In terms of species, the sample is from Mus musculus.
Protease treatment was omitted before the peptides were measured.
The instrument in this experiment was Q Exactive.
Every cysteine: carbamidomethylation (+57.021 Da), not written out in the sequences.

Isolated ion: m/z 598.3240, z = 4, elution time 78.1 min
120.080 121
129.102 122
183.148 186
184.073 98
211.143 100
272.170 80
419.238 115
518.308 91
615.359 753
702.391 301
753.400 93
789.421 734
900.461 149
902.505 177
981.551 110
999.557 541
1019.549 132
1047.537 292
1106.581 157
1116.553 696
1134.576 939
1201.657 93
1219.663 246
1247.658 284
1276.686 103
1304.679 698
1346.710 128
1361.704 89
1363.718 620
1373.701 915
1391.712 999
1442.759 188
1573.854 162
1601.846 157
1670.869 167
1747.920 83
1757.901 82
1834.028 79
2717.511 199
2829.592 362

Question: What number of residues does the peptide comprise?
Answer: Number of residues: 23.

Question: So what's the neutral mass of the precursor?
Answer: That works out to 2389.267 Da: (m/z − 1.00728) × 4.

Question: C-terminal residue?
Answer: Arginine, symbol R.

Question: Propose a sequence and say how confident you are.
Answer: RRTFGGAPGFSLGSPLSSPVFPR, 0.99

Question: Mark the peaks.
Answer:
y2 +PR	272.170
y3 +F	419.238
y4 +V	518.308
y5 +P	615.359
y6 +S	702.391
y7 +S	789.421
y8 +L	902.505
y9 +P	999.557
b10	1047.537
b11 +S	1134.576
b12 +L	1247.658
b13 +G	1304.679
b14 +S	1391.712
b16 +PL	1601.846
y9-H2O	981.551
b14-H2O	1373.701
b17-H2O	1670.869
b18-H2O	1757.901
a10	1019.549
a11	1106.581
a12	1219.663
a13	1276.686
a14	1363.718
a16	1573.854
int(PL-CO)	183.148
int(PL)	211.143
immonium F	120.080

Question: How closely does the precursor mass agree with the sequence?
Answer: The theoretical value, m/z 598.3237, yields a relative error of +0.6 ppm.